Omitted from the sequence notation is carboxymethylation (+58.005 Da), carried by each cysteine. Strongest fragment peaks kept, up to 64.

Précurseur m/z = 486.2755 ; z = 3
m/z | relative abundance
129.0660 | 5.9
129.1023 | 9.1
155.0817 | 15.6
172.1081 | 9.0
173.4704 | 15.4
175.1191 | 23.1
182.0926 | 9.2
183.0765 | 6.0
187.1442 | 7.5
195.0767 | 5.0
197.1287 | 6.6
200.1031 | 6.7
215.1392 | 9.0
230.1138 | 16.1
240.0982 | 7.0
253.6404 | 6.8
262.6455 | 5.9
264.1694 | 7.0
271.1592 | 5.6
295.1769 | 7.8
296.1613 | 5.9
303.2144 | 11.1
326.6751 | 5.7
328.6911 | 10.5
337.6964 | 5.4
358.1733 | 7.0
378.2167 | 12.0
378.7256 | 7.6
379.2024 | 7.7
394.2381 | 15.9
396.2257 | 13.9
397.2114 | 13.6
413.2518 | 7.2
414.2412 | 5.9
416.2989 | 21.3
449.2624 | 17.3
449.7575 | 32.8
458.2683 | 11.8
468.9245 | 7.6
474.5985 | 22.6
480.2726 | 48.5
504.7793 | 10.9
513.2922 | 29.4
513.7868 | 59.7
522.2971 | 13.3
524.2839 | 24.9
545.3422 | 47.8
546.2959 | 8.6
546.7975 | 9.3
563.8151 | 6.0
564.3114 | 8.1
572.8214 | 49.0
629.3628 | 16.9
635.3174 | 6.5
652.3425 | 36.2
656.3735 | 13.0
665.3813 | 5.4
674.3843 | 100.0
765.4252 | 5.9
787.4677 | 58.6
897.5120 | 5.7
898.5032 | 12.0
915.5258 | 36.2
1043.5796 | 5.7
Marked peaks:
ion	m/z
y1	175.1191
y2	303.2144
y3	416.2989
y4	545.3422
y5	674.3843
y5^2+	337.6964
y6	787.4677
y6^2+	394.2381
y7	915.5258
y7^2+	458.2683
y8	1043.5796
y8^2+	522.2971
y9^2+	572.8214
y10^2+	629.3628
b2	200.1031
y4-18^2+	264.1694
y5-18	656.3735
y5-18^2+	328.6911
y7-18	897.5120
y7-17	898.5032
y7-18^2+	449.2624
y7-17^2+	449.7575
y8-18^2+	513.2922
y8-17^2+	513.7868
y9-18^2+	563.8151
y9-17^2+	564.3114
b2-18	182.0926
b2-17	183.0765
b3-18	295.1769
b3-17	296.1613
b4-18	396.2257
b4-17	397.2114
b5-18	524.2839
b6-18	652.3425
b7-18	765.4252
a2	172.1081
precursor-18^3+	480.2726
int. LT-28	187.1442
int. LT-18	197.1287
int. LT	215.1392
int. TQ	230.1138
int. TQQ	358.1733
Proposed peptides:
1. QALTQQLEELKR 99%
Modified residues: none
Elemental formula: C62H109N19O21
Error: +0.1 ppm
Explained intensity: 82%
Cleavages seen: 10 of 11
Residues whose order the peaks leave open: Q1-A2

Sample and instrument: Sampled organism(s): Sus scrofa. Recorded for this sample: material: vocal fold; treatment: decellularized. enzyme=trypsin. Acquisition was done on Orbitrap Fusion.